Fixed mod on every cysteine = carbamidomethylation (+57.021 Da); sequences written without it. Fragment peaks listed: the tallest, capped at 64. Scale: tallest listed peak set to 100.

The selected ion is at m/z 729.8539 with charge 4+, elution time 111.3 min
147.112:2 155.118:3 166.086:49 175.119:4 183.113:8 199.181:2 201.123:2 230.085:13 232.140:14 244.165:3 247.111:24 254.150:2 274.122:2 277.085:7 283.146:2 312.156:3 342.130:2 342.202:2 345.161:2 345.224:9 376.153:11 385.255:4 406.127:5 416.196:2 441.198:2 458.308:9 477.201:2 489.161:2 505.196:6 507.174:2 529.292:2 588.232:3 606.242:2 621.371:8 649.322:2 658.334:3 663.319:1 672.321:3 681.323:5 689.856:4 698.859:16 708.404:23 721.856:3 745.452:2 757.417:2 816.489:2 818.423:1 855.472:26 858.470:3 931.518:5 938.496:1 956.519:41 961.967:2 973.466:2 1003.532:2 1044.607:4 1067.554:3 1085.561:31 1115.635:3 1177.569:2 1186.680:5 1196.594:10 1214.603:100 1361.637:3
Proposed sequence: KNHEEEVQGLEAQIASSGLTVEVDAPK with a calcium ion in place of two protons (+37.947 Da); the site is not settled 40%
Identified fragments:
- 147.112: y1
- 244.165: y2
- 529.292: y5
- 658.334: y6
- 757.417: y7
- 858.470: y8
- 961.967: y19++

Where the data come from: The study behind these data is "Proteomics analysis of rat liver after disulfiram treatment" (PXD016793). Sampled organism(s): Rattus norvegicus. Sample conditions: strain: Sprague-Dawley; material: liver; treatment: disulfiram; dose: 100 mg/kg body weight; medium: standard diet; time: 12 weeks. Protein cleavage by trypsin. Precursors were fragmented using HCD; instrument: Q Exactive.